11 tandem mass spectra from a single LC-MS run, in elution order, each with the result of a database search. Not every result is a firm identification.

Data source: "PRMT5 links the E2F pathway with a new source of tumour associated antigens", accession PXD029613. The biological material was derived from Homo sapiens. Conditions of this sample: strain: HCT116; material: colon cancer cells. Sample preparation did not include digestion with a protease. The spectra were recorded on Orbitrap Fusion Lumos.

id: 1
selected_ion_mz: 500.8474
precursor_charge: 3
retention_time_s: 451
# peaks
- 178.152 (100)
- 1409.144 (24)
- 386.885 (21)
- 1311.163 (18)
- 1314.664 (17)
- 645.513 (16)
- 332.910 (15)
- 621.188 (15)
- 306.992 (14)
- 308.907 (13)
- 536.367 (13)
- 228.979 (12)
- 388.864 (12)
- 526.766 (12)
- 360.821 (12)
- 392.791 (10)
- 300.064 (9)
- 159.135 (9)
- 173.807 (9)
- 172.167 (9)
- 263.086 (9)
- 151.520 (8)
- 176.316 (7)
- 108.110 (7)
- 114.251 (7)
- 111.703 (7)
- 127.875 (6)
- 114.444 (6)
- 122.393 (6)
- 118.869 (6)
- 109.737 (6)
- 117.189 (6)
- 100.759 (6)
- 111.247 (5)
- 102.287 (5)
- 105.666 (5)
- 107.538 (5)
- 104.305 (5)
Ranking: no peptide assigned

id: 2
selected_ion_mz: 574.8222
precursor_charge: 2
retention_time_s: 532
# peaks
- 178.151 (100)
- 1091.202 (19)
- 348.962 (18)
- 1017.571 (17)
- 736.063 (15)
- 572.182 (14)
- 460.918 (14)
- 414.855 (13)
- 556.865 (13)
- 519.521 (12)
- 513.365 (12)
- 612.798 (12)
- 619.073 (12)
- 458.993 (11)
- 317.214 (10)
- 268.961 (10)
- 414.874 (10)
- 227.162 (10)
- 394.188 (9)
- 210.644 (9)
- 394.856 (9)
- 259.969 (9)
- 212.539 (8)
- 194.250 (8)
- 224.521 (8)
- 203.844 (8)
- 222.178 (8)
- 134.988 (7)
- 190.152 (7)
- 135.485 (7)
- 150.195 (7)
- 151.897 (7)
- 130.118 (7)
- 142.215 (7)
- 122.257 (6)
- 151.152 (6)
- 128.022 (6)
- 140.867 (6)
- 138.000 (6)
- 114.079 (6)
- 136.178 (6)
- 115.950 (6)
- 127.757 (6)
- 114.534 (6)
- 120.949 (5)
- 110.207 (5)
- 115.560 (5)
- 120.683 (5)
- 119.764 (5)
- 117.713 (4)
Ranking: not identified

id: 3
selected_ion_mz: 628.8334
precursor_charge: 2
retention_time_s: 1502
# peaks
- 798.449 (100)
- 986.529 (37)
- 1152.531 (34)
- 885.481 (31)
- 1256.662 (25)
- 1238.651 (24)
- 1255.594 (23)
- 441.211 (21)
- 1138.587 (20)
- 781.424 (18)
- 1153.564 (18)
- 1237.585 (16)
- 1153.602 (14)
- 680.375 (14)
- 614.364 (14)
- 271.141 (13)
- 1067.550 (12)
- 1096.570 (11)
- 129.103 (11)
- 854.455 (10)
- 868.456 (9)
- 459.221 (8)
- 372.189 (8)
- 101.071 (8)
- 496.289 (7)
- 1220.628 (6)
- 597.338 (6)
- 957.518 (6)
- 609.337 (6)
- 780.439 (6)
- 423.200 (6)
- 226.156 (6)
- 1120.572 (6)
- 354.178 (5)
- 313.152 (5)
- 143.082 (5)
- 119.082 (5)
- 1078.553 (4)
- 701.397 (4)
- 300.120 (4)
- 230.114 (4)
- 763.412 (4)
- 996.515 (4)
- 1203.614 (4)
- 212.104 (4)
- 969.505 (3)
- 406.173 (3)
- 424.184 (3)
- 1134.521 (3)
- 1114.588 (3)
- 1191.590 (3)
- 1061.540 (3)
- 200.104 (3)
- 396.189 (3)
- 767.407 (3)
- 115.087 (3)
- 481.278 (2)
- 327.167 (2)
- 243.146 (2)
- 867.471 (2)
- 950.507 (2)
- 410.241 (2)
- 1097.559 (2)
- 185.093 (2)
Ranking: no reliable match

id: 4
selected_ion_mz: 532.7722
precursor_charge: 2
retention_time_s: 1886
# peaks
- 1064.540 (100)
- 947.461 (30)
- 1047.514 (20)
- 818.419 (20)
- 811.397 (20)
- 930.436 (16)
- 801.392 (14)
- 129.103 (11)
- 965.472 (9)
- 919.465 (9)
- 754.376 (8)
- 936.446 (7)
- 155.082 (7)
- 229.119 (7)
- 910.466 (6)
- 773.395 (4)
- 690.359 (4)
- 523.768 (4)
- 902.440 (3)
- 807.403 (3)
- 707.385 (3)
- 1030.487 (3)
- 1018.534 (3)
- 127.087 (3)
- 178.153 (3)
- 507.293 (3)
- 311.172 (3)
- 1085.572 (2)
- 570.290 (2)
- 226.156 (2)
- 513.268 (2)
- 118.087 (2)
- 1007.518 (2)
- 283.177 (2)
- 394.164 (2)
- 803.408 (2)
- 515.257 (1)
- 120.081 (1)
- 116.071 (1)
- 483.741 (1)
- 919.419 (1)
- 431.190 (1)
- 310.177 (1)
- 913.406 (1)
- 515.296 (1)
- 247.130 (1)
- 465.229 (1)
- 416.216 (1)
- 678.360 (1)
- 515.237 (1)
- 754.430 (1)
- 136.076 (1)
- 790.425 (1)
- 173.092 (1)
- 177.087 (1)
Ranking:
1) GPVGPSGPPGKD (99%)
Modified residues: none
Precursor error: +0.0 ppm
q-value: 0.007
Fragment ions: 416.216 is y4+; 513.268 is y5+; 570.290 is y6+; 754.376 is y8+; 811.397 is y9+; 910.466 is y10+; 1007.518 is y11+; 155.082 is b2+; 311.172 is b4+; 803.408 is b10+; 127.087 is a2+; 226.156 is a3+; 283.177 is a4+; 523.768 is p-H2O++; 1064.540 is p+
Another precursor seems to contribute: KEREFQEV (2+), giving 118.087 is y1+; 247.130 is y2+; 690.359 is b5+; 807.403 is y6+; 818.419 is b6+; 936.446 is y7+; 947.461 is b7+

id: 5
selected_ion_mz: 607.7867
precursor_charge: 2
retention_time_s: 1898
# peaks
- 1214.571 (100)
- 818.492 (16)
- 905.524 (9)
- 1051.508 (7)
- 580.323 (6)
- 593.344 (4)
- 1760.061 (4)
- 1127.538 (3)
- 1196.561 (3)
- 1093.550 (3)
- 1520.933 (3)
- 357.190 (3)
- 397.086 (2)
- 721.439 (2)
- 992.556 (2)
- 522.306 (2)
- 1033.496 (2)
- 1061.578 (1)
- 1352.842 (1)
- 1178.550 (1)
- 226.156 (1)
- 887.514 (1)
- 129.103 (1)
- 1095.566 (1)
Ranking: none found

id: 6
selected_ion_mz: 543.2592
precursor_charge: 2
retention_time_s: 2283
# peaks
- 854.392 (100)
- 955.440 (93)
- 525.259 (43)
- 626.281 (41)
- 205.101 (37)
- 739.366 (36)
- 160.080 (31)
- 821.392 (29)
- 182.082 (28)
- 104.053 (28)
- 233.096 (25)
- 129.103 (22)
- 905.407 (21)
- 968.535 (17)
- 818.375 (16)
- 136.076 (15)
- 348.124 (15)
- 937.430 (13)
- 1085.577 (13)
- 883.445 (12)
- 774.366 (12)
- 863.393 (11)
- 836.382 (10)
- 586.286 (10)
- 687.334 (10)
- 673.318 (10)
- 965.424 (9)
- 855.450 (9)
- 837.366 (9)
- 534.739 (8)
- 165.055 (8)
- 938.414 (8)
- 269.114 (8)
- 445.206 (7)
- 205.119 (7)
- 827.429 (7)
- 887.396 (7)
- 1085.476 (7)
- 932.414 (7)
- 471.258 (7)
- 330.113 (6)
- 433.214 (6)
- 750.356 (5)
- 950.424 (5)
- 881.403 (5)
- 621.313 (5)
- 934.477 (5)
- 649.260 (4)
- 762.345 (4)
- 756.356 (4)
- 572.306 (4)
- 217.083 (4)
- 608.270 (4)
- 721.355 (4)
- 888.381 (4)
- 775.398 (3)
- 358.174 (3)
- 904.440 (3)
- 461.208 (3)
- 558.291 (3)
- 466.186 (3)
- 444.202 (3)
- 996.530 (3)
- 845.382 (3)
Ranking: unknown
Part of the spectrum fits: MTDIKNDSY (2+), giving 182.082 is y1+; 233.096 is b2+; 269.114 is y2+; 348.124 is b3+; 461.208 is b4+; 626.281 is y5+; 739.366 is y6+; 818.375 is b7+; 854.392 is y7+; 905.407 is b8+; 955.440 is y8+

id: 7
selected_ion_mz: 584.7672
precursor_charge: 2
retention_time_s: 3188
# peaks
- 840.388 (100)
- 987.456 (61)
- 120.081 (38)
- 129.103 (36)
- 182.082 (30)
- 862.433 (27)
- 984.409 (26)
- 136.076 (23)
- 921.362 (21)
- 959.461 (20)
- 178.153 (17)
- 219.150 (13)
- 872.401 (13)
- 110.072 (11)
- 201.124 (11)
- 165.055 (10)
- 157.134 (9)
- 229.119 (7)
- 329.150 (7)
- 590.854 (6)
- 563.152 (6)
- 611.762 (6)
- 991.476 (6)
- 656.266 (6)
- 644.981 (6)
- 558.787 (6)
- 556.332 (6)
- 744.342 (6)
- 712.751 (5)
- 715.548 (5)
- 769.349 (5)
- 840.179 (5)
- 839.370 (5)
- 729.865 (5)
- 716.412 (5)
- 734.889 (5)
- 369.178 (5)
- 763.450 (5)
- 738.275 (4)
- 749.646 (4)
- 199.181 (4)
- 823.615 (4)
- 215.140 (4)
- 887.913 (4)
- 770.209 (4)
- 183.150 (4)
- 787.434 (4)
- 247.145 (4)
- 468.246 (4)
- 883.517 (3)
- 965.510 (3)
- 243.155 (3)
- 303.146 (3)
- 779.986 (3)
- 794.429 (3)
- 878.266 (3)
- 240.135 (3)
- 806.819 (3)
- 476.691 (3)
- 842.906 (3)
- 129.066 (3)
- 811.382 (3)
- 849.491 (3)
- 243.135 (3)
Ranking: not identified

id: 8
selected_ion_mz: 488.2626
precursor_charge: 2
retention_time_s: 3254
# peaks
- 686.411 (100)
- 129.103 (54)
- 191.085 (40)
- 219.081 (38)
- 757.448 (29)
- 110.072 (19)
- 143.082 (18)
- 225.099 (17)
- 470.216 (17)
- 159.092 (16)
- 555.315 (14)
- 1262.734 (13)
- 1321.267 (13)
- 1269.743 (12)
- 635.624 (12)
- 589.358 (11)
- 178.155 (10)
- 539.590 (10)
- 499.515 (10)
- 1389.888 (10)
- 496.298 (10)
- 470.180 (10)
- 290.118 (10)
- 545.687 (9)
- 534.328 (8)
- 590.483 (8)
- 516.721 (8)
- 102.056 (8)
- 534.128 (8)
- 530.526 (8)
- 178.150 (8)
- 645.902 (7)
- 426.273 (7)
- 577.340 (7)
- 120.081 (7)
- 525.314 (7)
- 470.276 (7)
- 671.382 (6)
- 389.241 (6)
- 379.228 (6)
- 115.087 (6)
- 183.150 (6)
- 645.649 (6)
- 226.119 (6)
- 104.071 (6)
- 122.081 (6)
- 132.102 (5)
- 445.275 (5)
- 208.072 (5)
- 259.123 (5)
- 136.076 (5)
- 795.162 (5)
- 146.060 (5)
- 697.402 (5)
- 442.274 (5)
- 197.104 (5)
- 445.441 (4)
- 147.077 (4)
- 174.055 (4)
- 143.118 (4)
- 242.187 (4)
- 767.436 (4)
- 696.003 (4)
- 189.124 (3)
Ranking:
1) SMAPSLKEL (85%)
Modified residues: none
Precursor error: -0.0 ppm
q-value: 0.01
Fragment ions: 132.102 is y1+; 389.241 is y3+; 589.358 is y5+; 686.411 is y6+; 757.448 is y7+; 379.228 is y7++; 219.081 is b2+; 290.118 is b3+; 191.085 is a2+; 426.273 is internal PSLK; 555.315 is internal PSLKE; 102.056 is imm(E)

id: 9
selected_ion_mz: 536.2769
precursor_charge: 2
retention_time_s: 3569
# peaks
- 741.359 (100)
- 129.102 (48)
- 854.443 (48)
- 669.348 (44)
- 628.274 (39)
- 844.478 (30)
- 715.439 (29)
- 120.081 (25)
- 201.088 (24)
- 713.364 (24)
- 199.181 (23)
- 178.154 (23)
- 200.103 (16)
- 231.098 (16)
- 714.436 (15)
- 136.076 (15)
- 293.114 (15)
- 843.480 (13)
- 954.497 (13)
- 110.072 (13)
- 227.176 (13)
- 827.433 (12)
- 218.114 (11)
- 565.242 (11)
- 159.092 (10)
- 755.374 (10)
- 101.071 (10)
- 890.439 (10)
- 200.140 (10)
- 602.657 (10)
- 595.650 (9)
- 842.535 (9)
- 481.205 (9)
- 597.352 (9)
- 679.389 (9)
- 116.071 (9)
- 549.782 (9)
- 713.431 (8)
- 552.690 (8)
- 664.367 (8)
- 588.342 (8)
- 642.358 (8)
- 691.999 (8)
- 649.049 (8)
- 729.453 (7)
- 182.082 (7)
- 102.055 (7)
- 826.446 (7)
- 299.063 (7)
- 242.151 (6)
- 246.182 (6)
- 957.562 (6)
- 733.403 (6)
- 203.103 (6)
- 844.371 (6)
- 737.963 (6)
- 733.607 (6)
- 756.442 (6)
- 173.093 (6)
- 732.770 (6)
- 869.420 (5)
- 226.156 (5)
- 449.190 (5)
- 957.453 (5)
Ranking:
1) VEHDFILQA (85%)
Modified residues: none
Precursor error: -0.4 ppm
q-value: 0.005
Fragment ions: 218.114 is y2+; 481.205 is b4+; 628.274 is b5+; 741.359 is b6+; 854.443 is b7+; 200.103 is y2-H2O+; 201.088 is y2-NH3+; 713.364 is a6+; 826.446 is a7+; 101.071 is imm(Q); 102.055 is imm(E); 110.072 is imm(H); 120.081 is imm(F)

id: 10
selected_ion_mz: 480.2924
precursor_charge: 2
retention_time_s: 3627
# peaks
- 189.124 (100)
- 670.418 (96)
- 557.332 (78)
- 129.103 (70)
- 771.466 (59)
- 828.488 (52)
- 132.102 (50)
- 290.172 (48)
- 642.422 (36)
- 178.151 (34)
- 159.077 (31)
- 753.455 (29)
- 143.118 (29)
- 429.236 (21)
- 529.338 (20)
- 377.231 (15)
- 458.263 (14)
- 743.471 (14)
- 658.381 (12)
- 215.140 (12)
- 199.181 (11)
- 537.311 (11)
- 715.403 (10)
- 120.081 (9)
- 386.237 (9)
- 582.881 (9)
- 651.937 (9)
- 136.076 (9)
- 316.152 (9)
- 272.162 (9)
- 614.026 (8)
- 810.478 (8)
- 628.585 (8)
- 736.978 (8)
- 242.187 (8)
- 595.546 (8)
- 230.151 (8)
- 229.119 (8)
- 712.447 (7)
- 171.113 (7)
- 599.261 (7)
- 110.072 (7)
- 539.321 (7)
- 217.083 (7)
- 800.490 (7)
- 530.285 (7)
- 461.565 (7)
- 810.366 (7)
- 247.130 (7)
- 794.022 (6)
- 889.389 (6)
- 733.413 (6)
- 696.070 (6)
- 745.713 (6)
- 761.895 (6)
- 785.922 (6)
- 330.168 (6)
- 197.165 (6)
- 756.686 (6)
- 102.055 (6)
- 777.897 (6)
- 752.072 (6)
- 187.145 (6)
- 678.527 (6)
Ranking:
1) KLESVITAV (90%)
Modified residues: none
Precursor error: +0.4 ppm
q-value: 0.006
Fragment ions: 189.124 is y2+; 290.172 is y3+; 242.187 is b2+; 458.263 is b4+; 557.332 is b5+; 670.418 is b6+; 771.466 is b7+; 386.237 is b7++; 171.113 is y2-H2O+; 272.162 is y3-H2O+; 539.321 is b5-H2O+; 753.455 is b7-H2O+; 377.231 is b7-H2O++; 529.338 is a5+; 642.422 is a6+; 743.471 is a7+; 187.145 is internal IT-CO; 215.140 is internal IT; 217.083 is internal ES; 316.152 is internal ESV; 330.168 is internal LES; 429.236 is internal LESV; 102.055 is imm(E)

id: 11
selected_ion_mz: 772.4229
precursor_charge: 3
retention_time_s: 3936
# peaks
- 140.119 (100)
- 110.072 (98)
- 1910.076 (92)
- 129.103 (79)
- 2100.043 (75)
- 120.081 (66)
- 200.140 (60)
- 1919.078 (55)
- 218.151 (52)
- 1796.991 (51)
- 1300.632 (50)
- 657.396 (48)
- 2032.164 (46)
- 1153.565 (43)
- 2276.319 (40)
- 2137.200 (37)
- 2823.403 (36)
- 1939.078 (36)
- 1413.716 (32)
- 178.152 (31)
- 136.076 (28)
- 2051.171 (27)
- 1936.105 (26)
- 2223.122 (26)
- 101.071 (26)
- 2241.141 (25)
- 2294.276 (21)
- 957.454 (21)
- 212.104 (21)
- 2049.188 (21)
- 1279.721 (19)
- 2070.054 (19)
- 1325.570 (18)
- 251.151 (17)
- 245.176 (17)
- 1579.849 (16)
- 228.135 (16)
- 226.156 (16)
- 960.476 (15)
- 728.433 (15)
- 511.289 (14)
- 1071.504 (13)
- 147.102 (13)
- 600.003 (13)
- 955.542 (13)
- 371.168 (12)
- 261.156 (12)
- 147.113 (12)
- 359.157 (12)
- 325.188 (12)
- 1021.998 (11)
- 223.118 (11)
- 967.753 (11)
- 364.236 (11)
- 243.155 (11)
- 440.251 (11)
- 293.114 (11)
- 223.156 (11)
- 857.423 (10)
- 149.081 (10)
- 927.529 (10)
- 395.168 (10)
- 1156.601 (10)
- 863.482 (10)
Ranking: unassigned